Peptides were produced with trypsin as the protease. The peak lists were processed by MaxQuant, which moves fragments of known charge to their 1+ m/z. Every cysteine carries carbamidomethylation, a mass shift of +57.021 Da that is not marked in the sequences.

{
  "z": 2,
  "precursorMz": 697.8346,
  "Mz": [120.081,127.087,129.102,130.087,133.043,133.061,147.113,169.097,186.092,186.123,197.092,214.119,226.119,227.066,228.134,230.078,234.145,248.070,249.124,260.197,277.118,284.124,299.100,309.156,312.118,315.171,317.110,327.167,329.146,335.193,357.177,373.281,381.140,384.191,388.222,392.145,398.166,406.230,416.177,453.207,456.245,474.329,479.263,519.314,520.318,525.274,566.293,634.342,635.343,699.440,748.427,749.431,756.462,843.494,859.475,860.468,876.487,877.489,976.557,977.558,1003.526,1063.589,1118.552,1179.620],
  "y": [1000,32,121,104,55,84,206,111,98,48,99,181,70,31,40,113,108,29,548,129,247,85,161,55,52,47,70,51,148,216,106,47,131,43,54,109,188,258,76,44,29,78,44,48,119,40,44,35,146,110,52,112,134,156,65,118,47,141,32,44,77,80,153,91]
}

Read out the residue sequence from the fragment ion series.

For the precursor at m/z 697.8346 in charge state 2+, the neutral mass is 1393.655 Da.

The y ions, taken from the C-terminus, build up from water plus a proton (19.018):
y1 147.113: +128.095 = K
y2 260.197: +113.084 = L/I
y3 373.281: +113.084 = L/I
y4 474.329: +101.048 = T
y6 699.440: +225.111 = maybe P + Q; order not shown
y7 756.462: +57.022 = G
y8 843.494: +87.032 = S
y9 1003.526: +160.032 = C(+57.02)
y10 1118.552: +115.026 = D
Step from the last y ion to MH+: 276.11 = maybe E + F; order not shown

b series (read from the N-terminus; start 1.007, a proton):
b2 277.118: +276.111 = maybe E + F; order not shown
b3 392.145: +115.027 = D

So far the sequence reads <276.111>DCSG<225.111>TLLK, with masses in place of the unread parts. L stands for leucine or isoleucine, which have the same mass.

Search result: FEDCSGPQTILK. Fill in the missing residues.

276.111 = FE (calculated 276.111)
225.111 = PQ (calculated 225.111)
Peptide mass: 1393.655 Da (calculated).

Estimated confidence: confident, 99%
Marked peaks:
120.08	imm F
129.10	y1-H2O
130.09	y1-NH3
133.04	imm C(cam)
147.11	y1
226.12	PQ internal
248.07	CS internal
249.12	a2
260.20	y2
277.12	b2
309.16	PQT-H2O internal
327.17	PQT internal
373.28	y3
384.19	GPQT internal
392.15	b3
474.33	y4
699.44	y6
756.46	y7
843.49	y8
1003.53	y9
1118.55	y10